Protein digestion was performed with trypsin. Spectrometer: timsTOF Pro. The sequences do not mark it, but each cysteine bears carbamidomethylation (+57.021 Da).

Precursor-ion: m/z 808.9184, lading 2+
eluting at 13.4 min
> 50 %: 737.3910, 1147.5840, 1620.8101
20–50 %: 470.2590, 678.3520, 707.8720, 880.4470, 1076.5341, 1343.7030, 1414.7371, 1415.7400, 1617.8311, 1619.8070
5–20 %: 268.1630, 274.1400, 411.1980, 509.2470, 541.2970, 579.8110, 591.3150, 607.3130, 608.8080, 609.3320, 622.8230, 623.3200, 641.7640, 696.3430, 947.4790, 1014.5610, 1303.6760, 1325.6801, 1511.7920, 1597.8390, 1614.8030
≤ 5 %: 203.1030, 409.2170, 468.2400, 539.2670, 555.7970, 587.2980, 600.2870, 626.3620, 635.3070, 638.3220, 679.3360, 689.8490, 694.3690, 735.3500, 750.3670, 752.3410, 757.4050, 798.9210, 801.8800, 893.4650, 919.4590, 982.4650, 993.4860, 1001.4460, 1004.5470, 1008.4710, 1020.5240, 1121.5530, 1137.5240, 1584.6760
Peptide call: ISHASLQPGGQAPVAPS (secure)
Mods: none
Molecular formula: C70H113N21O23
Theoretical neutral mass: 1615.8318 Da
Mass error: -5.9 ppm
Fragment assignments:
mz,ion
203.1030,y2
274.1400,y3
470.2590,y5
541.2970,y6
880.4470,y10
409.2170,b4
609.3320,b6
737.3910,b7
1076.5341,b11
1147.5840,b12
622.8230,b13^2
1343.7030,b14
1414.7371,b15
707.8720,b15^2
1511.7920,b16
591.3150,b6-18
1325.6801,b14-18
268.1630,APV internal
411.1980,PGGQA internal
623.3200,b13^2 iso1
1415.7400,b15 iso1